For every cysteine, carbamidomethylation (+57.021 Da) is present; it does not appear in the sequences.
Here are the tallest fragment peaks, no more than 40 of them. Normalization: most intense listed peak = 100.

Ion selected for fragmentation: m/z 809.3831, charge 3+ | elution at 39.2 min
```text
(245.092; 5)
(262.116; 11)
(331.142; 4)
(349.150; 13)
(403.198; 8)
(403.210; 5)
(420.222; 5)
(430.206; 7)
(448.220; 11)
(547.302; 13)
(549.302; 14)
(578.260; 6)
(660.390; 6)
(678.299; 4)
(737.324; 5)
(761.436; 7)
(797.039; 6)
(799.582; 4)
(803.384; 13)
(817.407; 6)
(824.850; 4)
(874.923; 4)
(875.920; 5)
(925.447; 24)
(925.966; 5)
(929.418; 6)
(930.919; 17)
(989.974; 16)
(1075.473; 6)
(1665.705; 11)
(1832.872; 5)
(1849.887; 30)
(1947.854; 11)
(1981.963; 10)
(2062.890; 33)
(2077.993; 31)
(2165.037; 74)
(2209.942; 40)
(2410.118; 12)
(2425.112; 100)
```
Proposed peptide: FNSVETDGRPDDFGQTLAMIGR, 0.90
Elemental formula: C103H160N30O36S; Calculated mass: 2425.1332 Da; Error: -2.4 ppm; Intensity explained: 51%; Protein match: ADP-heptose--LPS heptosyltransferase (CCNA_01103, A0A0H3C7B3); Protein's organism: Caulobacter vibrioides; Precursor neutral mass: 2425.127 Da; Order not fixed by the main ion series: F1-N2, G8-Q15, A18-R22
Peak identities:
```text
(245.092; 5) <b2-NH3>
(262.116; 11) <b2>
(331.142; 4) <b3-H2O>
(349.150; 13) <b3>
(403.198; 8) <unassigned>
(403.210; 5) <unassigned>
(420.222; 5) <a4>
(430.206; 7) <b4-H2O>
(448.220; 11) <b4>
(547.302; 13) <y5>
(549.302; 14) <unassigned>
(578.260; 6) <unassigned>
(660.390; 6) <y6>
(678.299; 4) <b6>
(737.324; 5) <unassigned>
(761.436; 7) <y7>
(797.039; 6) <unassigned>
(799.582; 4) <unassigned>
(803.384; 13) <precursor-H2O+++>
(817.407; 6) <y15++>
(824.850; 4) <b15-NH3++>
(874.923; 4) <y16++>
(875.920; 5) <unassigned>
(925.447; 24) <y17++>
(925.966; 5) <unassigned>
(929.418; 6) <unassigned>
(930.919; 17) <unassigned>
(989.974; 16) <y18++>
(1075.473; 6) <unassigned>
(1665.705; 11) <b15>
(1832.872; 5) <y17-NH3>
(1849.887; 30) <y17>
(1947.854; 11) <unassigned>
(1981.963; 10) <unassigned>
(2062.890; 33) <unassigned>
(2077.993; 31) <y19>
(2165.037; 74) <y20>
(2209.942; 40) <unassigned>
(2410.118; 12) <unassigned>
(2425.112; 100) <unassigned>
```

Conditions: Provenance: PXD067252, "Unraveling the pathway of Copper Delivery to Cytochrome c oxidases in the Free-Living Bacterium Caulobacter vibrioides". The specimen is from Caulobacter vibrioides NA1000. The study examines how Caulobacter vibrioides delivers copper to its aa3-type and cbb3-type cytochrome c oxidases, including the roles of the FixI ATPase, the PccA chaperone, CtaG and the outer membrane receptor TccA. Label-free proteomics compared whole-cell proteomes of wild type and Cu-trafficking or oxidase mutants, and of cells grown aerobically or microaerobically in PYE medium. Conditions of this sample: strain: NA1000; material: whole cells. The proteins were cleaved with trypsin. Acquired on timsTOF Pro.